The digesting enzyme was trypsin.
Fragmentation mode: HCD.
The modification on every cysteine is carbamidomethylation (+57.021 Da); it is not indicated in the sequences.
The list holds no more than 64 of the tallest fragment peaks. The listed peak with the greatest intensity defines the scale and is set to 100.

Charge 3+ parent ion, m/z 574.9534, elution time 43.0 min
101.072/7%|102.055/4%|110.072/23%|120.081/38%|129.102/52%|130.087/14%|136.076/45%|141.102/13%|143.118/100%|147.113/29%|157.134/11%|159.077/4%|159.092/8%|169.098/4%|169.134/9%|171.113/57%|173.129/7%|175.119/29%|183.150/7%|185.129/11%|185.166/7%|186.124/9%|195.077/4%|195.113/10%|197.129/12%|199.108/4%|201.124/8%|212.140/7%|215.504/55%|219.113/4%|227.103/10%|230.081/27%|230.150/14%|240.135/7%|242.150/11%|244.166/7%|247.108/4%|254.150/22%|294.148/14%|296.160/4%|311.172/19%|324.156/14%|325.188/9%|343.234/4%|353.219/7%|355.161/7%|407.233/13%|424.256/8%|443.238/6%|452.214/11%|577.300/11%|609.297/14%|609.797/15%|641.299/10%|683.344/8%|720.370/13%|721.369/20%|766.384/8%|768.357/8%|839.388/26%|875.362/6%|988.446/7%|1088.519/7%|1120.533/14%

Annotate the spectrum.
147.113 is y1+ +K; 294.148 is y2+ +M[+15.9949]; 407.233 is y3+ +L; 683.344 is y5+ +FE; 641.299 is y10++; 171.113 is b2+ +AV; 242.150 is b3+ +A; 129.102 is y1-H2O+; 130.087 is y1-NH3+; 230.150 is y2-CH4SO+; 343.234 is y3-CH4SO+; 766.384 is y6-CH4SO+; 1120.533 is y9-CH4SO+; 609.297 is y10-CH4SO++; 768.357 is y13-NH3++; 311.172 is b4-H2O+; 424.256 is b5-H2O+; 143.118 is a2+; 324.156 is internal PPE; 355.161 is internal PEQ; 452.214 is internal PPEQ; 101.072 is immonium Q; 102.055 is immonium E; 120.081 is immonium F; 609.797 is y10-CH4SO++ 13C

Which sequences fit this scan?
- AVASLPPEQM[+15.9949]FELM[+15.9949]K (confidence 99%)